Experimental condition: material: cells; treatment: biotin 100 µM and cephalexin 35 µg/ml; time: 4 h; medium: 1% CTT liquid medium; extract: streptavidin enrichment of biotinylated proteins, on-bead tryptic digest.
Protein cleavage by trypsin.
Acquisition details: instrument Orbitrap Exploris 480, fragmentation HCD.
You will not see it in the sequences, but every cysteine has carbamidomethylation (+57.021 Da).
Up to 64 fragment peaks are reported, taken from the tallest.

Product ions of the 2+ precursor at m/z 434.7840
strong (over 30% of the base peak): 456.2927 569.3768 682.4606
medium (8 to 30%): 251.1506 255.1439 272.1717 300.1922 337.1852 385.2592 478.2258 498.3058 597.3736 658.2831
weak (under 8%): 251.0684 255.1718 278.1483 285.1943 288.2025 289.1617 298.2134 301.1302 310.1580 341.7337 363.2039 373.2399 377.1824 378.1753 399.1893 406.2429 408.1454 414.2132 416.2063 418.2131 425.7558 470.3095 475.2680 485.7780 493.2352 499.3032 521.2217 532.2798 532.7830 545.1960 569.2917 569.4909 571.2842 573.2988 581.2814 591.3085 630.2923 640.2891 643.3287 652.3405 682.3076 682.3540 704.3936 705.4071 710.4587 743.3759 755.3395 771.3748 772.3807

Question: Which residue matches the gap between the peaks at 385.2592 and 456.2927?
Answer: The step is 71.0335; alanine (A) has residue mass 71.0371 and matches it.

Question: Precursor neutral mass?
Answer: It is 867.553 Da, since (m/z − 1.00728) × 2 gives that value.

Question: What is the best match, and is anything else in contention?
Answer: SVLLALPR (0.99)

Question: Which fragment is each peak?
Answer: {"y2-NH3": 255.1439, "y2": 272.1717, "y5++": 285.1943, "internal LLA": 298.2134, "b3": 300.1922, "y6++": 341.7337, "y3": 385.2592, "y4": 456.2927, "y5": 569.3768, "y6": 682.4606}
Probably mixed in: RVELVLLTSDR, 3+, precursor 434.26. Ions: y4 478.2258, b4 498.3058, y5 591.3085, b5 597.3736, y6 704.3936, b6 710.4587